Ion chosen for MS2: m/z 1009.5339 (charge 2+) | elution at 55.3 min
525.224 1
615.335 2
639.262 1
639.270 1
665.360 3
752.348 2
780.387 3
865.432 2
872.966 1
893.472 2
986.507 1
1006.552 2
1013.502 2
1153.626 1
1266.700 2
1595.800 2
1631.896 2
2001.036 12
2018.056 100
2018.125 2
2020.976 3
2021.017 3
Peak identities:
525.224,b4+
639.270,b5+
665.360,y5+
752.348,b6+
780.387,y6+
865.432,b7+
872.966,y14++
893.472,y7+
1006.552,y8+
1153.626,y9+
1266.700,y10+
1595.800,b13+
2018.056,parent+
Assignment: C[Carbamidomethyl]LNHNILFLIDNQLYK
Conf.: 0.90
Mods: carbamidomethylation on C1
Calculated mass: 2017.0455 Da
Intensity explained: 82%
Bonds covered: 10 of 15
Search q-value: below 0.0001
From protein: Uncharacterized protein (D1632_10245, A0A3M7LCL7)
Precursor neutral mass: 2017.053 Da
Residues the ladder does not order: C1-L2, N3-H4, N12-Q13, L14-K16

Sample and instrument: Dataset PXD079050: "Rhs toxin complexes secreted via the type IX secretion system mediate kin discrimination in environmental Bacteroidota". Sample species: Chryseobacterium nematophagum. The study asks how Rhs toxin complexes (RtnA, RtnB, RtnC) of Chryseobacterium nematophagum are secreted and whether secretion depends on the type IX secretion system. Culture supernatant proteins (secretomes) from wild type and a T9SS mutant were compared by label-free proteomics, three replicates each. Sample details: material: culture supernatant (secreted proteins); time: overnight culture; extract: TCA precipitation. Digestion: trypsin. Note that the instrument was timsTOF HT.